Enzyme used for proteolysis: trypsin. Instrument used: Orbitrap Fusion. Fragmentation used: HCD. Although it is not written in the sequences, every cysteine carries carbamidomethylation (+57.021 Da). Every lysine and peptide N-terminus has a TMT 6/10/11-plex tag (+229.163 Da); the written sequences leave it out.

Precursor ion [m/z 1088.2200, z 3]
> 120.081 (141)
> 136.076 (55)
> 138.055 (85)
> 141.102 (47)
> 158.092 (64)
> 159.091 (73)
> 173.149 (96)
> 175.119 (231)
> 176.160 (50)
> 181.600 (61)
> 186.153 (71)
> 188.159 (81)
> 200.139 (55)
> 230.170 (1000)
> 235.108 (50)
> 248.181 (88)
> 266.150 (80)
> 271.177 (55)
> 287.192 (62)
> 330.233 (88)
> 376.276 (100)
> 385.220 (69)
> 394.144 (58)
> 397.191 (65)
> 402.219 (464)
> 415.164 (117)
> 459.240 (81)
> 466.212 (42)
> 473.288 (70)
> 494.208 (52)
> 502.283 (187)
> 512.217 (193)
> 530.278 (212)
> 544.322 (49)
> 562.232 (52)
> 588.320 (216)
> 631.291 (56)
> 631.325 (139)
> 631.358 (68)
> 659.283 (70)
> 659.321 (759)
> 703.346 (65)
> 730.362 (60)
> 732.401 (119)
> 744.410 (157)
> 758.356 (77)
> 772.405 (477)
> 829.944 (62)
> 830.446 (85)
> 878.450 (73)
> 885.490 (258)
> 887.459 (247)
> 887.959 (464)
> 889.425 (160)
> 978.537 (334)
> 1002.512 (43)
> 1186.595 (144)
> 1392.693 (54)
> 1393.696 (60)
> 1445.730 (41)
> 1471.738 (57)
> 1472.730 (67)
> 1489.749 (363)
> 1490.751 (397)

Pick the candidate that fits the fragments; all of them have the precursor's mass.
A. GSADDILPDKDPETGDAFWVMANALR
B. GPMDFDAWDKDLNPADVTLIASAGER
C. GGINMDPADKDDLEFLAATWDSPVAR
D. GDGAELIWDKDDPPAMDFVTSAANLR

GDGAELIWDKDDPPAMDFVTSAANLR, labeled D. How many b and y ions does each candidate match? 4 for A, 2 for B, 3 for C and 18 for D.

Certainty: 99%
Explained peaks: 120.08 = imm. F, 158.09 = y1-NH3+, 159.09 = imm. W, 175.12 = y1+, 230.17 = whole tag, 266.15 = internal PPA, 271.18 = y2-NH3+, 287.19 = b1+, 385.22 = y3-NH3+, 394.14 = internal MDF, 397.19 = internal PPAM, 402.22 = b2+, 415.16 = internal PAMD, 459.24 = b3+, 473.29 = y4+, 502.28 = a4+, 512.22 = internal PPAMD, 530.28 = b4+, 544.32 = y5+, 562.23 = internal PAMDF, 588.32 = internal DKD, 631.33 = a5+, 631.36 = y6+, 659.28 = internal PPAMDF, 659.32 = b5+, 703.35 = internal DKDD, 732.40 = y7+, 744.41 = a6+, 772.41 = b6+, 829.94 = b11++, 830.45 = b11++ M+1, 878.45 = b12-H2O++, 885.49 = b7+, 887.46 = b12++, 887.96 = b12++ M+1, 978.54 = y9+, 1186.60 = b9+, 1392.69 = y13+, 1393.70 = y23-H2O++, 1471.74 = y14-H2O+, 1472.73 = y14-NH3+, 1489.75 = y14+, 1490.75 = y14+ M+1